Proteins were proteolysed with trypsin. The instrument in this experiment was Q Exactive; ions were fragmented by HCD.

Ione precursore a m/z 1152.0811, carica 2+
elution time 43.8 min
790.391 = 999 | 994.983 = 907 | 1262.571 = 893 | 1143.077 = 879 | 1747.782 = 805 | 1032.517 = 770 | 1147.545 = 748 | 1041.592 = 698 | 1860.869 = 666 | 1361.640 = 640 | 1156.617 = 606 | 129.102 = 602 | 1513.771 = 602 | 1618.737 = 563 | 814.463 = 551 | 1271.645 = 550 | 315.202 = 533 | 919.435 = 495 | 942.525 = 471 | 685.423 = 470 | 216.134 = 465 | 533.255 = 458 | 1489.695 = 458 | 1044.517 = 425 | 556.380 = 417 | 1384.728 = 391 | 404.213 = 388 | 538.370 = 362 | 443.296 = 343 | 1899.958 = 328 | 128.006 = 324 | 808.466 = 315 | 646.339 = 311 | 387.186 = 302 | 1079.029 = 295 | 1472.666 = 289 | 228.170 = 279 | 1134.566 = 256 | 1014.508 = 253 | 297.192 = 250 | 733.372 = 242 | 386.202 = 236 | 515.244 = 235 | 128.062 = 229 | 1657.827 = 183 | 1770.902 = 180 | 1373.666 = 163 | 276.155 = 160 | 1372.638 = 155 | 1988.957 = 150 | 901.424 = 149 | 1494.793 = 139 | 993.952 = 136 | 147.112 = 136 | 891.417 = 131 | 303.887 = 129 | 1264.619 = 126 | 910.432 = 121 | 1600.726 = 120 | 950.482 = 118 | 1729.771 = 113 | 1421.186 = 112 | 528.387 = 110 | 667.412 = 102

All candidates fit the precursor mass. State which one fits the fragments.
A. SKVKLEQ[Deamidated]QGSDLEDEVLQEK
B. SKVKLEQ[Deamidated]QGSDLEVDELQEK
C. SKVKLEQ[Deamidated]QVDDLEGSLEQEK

The answer is C. Matches among the b and y ions: 22 for A, 24 for B and 37 for C.

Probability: 99%
Identified fragments: y1-H2O (129.102), y1 (147.112), b2 (216.134), KV internal (228.170), y2 (276.155), b3-H2O (297.192), b3 (315.202), y3-H2O (386.202), y3-NH3 (387.186), y3 (404.213), b4 (443.296), y4-H2O (515.244), a5 (528.387), y4 (533.255), b5-H2O (538.370), b5 (556.380), y5 (646.339), b6-H2O (667.412), b6 (685.423), y6 (733.372), y7 (790.391), b7 (814.463), y8-H2O (901.424), y8 (919.435), b8 (942.525), b17++ (950.482), y17++ (994.983), b18++ (1014.508), y9 (1032.517), b9 (1041.592), y18++ (1044.517), b19++ (1079.029), precursor-H2O++ (1143.077), y10 (1147.545), b10 (1156.617), y11 (1262.571), b11 (1271.645), y12 (1361.640), b12 (1384.728), y13-NH3 (1472.666), y13 (1489.695), b13 (1513.771), y14-H2O (1600.726), y14 (1618.737), b15 (1657.827), y15-H2O (1729.771), y15 (1747.782), b16 (1770.902), y16 (1860.869), b17 (1899.958), y17 (1988.957)